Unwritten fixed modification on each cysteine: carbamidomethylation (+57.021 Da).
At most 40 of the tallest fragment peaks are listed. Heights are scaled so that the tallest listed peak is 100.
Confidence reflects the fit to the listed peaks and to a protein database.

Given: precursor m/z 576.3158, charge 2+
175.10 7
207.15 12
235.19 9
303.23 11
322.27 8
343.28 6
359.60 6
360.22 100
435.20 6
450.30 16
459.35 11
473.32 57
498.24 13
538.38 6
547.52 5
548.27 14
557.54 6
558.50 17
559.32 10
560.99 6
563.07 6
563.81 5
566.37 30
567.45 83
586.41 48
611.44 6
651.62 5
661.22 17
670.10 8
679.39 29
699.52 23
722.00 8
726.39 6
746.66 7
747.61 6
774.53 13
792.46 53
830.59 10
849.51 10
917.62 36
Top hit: AYSMLLLGQR (99%)
Modified residues: none; Formula: C51H86N14O14S; Calculated mass: 1150.6169 Da; Explained intensity: 81%; Backbone bonds with an ion: 8 of 9
Marked peaks: 175.10: y1+ +R; 303.23: y2+ +Q; 360.22: y3+ +G; 473.32: y4+ +L; 586.41: y5+ +L; 699.52: y6+ +L; 830.59: y7+ +M; 917.62: y8+ +S; 459.35: y8++; 235.19: b2+ +AY; 322.27: b3+ +S; 566.37: b5+ +ML; 679.39: b6+ +L; 792.46: b7+ +L; 849.51: b8+ +G; 343.28: y3-NH3+; 450.30: y8-H2O++; 435.20: b4-H2O+; 548.27: b5-H2O+; 774.53: b7-H2O+; 207.15: a2+; 538.38: a5+; 567.45: parent-H2O++

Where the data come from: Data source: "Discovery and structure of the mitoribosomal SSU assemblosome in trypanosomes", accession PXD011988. Sample from Trypanosoma brucei brucei TREU927. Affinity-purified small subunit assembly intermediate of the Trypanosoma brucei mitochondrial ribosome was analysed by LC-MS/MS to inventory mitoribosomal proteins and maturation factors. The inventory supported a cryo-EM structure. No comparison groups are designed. Experimental condition: strain: TREU927; material: affinity-purified mitoribosomal small subunit assembly intermediate. Protease for the digest: trypsin. The instrument used was LTQ Orbitrap Elite. Fragments were measured at unit resolution, so match them within 0.5 m/z.